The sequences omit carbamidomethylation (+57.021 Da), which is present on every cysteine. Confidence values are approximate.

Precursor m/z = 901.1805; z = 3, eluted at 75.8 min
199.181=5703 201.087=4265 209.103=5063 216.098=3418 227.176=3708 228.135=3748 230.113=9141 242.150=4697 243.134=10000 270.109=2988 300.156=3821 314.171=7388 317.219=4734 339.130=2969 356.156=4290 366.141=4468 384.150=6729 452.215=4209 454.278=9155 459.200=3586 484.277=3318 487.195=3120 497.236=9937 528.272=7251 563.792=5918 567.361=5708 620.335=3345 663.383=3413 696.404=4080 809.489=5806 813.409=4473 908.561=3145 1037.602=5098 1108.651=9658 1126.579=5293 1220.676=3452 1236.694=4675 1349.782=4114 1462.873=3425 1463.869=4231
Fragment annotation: [(317.219, "y_3"), (454.278, "y_4"), (567.361, "y_5"), (696.404, "y_6"), (809.489, "y_7"), (908.561, "y_8"), (1037.602, "y_9"), (1108.651, "y_10"), (1236.694, "y_11"), (1349.782, "y_12"), (1462.873, "y_13"), (813.409, "b_8"), (1126.579, "b_11"), (270.109, "b_3-NH3"), (384.150, "b_4-NH3"), (497.236, "b_5-NH3"), (199.181, "int LL-CO"), (201.087, "int EA"), (209.103, "int HA"), (216.098, "int TN"), (227.176, "int LL"), (228.135, "int NI"), (242.150, "int LQ"), (243.134, "int IE"), (300.156, "int IEG"), (314.171, "int LEA"), (1463.869, "y_13 13C")]
Peptide call: QGTNIEGLLEAILLQAEVLELHAVK
Certainty: 0.99
Mods: none | Theoretical neutral mass: 2700.5062 Da | Cleavages seen: 13 of 24 | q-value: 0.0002 | Order not shown by the fragments: Q1-L8, L9-A11, A23-K25

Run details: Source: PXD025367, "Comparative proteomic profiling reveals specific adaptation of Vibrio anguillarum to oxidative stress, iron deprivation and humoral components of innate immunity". Derived from Vibrio anguillarum. The proteins underwent trypsin digestion. The instrument in this experiment was Q Exactive; ions were fragmented by HCD.